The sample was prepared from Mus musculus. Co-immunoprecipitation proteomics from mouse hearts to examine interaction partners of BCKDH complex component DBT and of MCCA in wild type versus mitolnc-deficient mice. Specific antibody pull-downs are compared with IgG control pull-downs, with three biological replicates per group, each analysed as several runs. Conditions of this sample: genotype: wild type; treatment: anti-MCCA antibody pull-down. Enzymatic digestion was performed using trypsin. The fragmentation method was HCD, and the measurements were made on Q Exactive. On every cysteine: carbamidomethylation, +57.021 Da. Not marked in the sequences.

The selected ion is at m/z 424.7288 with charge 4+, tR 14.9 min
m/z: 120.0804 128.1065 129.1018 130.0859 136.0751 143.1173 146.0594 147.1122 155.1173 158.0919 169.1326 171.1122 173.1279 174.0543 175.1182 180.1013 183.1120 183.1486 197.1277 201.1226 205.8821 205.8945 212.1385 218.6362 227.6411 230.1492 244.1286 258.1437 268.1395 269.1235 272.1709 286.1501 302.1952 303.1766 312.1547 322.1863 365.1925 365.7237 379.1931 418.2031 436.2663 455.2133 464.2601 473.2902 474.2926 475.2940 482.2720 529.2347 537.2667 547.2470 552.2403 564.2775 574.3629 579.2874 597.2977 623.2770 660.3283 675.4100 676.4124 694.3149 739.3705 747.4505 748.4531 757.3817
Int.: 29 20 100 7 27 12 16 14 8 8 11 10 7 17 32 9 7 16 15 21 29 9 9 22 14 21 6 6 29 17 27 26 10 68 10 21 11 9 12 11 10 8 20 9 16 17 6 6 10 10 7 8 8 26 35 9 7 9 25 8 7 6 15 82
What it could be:
1) ERPVDITKPLEDQR, probability 0.99
Monoisotopic mass: 1694.8951 Da
Error: -5.3 ppm
Explained intensity: 39%
Cleavages seen: 9 of 13
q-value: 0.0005
Organism: Mus musculus
Residues whose order the peaks leave open: E1-R2, P3-V4, I6-K8
Matched peaks:
y(1)-17	158.0919
y(1)	175.1182
b(2)-18	268.1395
b(2)-17	269.1235
b(2)	286.1501
y(2)	303.1766
int PVD	312.1547
b(3)-18	365.1925
y(6)^2	379.1931
y(3)	418.2031
int PLED	455.2133
b(4)-18	464.2601
b(4)	482.2720
y(4)-18	529.2347
y(4)	547.2470
b(5)-18	579.2874
b(5)	597.2977
y(5)	660.3283
y(6)-18	739.3705
y(6)	757.3817